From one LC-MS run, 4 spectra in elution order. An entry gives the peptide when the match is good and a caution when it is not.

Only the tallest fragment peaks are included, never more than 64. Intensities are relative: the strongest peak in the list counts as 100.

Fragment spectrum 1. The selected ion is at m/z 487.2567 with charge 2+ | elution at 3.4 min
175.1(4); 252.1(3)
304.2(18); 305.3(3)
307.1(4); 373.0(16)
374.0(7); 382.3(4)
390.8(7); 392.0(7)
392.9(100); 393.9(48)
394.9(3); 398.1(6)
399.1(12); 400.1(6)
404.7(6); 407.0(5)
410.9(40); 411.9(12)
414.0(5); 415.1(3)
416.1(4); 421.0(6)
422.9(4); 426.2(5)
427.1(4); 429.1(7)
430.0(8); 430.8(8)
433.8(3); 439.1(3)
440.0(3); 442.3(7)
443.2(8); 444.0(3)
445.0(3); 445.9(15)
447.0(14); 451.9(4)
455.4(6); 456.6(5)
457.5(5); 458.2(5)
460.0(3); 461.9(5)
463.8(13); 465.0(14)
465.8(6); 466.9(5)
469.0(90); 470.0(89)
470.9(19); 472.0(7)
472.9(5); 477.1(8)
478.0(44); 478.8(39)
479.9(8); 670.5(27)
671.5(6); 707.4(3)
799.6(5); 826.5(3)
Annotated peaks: none made
Rank 1: unassigned

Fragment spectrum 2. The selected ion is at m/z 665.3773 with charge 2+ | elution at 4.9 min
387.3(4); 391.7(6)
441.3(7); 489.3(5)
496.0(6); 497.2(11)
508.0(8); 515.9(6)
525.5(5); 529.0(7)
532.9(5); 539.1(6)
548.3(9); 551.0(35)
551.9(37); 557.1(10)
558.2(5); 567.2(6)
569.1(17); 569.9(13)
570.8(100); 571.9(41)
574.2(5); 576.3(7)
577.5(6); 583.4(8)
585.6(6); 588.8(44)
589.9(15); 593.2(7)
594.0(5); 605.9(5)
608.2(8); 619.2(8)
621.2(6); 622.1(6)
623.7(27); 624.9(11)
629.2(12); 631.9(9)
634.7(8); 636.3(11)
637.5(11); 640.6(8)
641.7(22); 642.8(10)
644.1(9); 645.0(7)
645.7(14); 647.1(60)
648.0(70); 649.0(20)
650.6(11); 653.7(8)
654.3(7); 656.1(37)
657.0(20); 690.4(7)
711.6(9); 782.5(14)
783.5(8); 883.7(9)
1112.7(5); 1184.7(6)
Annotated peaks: y5 (548.3) | y6 (619.2) | b6 (640.6) | prec-H2O²⁺ (656.1) | y7 (690.4) | b7 (711.6) | b8 (782.5) | b8 M+1 (783.5) | b9 (883.7) | b11 (1112.7)
Rank 1: LREAGIAATQTAK
Confidence: 0.90

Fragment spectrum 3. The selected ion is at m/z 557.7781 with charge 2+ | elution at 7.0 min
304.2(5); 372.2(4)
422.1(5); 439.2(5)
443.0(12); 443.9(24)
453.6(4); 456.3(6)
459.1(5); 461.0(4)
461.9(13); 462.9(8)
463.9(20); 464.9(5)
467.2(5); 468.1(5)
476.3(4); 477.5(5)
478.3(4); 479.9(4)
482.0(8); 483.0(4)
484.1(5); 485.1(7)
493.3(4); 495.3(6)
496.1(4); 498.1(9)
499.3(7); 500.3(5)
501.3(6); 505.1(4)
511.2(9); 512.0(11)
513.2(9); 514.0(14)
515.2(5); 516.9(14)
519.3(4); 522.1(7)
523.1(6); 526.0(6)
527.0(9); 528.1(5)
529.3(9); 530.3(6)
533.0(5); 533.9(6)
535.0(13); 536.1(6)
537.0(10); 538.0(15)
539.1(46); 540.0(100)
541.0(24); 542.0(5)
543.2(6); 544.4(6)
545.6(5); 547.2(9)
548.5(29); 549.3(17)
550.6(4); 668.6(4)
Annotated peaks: none made
Rank 1: unidentified

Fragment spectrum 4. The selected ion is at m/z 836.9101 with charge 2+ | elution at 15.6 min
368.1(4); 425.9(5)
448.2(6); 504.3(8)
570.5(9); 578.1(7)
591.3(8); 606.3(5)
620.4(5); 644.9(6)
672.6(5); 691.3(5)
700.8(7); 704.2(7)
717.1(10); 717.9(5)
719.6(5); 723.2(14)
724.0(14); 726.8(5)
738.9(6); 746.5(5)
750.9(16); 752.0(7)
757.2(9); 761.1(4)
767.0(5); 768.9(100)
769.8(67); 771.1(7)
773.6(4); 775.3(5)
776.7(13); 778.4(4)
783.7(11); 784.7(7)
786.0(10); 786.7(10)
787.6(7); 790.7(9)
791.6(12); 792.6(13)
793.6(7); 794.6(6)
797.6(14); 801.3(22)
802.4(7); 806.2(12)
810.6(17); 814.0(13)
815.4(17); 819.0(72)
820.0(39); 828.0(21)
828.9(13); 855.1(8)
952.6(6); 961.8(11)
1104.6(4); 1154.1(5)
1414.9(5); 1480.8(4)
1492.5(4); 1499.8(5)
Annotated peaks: none made
Rank 1: unknown

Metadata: Sample species: Mus musculus. Experimental condition: strain: Neuro2a; material: cells; treatment: biotin; extract: streptavidin pull-down, SDS-PAGE gel slice, in-gel trypsin digest; method: nanoLC C18, LTQ-Orbitrap Velos Pro, data-dependent CID. enzyme=trypsin. The fragment scans are low resolution (about ±0.5 m/z).